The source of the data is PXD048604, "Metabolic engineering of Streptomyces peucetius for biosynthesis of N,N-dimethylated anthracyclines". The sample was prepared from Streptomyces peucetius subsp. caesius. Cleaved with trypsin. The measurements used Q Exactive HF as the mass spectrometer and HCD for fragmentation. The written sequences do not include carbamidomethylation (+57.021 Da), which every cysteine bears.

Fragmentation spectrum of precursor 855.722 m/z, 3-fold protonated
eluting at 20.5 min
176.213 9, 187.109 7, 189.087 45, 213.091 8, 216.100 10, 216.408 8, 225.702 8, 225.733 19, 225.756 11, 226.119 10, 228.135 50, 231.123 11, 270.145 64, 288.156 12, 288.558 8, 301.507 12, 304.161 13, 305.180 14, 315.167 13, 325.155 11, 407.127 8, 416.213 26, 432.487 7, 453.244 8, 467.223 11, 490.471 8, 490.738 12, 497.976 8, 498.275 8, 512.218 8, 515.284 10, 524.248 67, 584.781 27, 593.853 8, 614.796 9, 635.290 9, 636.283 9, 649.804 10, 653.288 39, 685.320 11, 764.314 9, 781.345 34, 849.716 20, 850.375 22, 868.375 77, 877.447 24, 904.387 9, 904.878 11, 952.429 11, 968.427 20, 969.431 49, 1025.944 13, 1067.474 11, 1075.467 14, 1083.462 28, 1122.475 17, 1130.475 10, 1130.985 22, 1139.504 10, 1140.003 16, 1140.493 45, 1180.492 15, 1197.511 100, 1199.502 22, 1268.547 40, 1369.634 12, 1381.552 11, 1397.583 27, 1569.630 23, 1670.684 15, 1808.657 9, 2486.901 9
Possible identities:
1. TSVQVDKHTGDEAGGNTSQEGYER - 99%
Mods: none
Monoisotopic mass: 2564.1375 Da
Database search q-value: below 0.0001
Residues whose order the peaks leave open: T1-S2, G10-D11, E23-R24
Assignments: 304.16 is y2 | 467.22 is y3 | 524.25 is y4 | 653.29 is y5 | 781.35 is y6 | 868.38 is y7 | 969.43 is y8 | 1083.46 is y9 | 1140.49 is y10 | 1197.51 is y11 | 1268.55 is y12 | 1397.58 is y13 | 1569.63 is y15 | 1670.68 is y16 | 904.39 is y17++ | 968.43 is y18++ | 1025.94 is y19++ | 1075.47 is y20++ | 1139.50 is y21++ | 189.09 is b2 | 288.16 is b3 | 416.21 is b4 | 515.28 is b5 | 584.78 is b11++ | 635.29 is y5-H2O | 764.31 is y6-NH3 | 850.38 is y7-H2O | 1122.48 is y10-H2O | 1180.49 is y11-NH3 | 1130.48 is y21-H2O++ | 1130.99 is y21-NH3++ | 270.15 is b3-H2O | 877.45 is b8-H2O | 849.72 is precursor-H2O+++ | 187.11 is int(SV) | 216.10 is int(NT) | 228.14 is int(VQ) | 315.17 is int(SVQ) | 1140.00 is y21++ iso1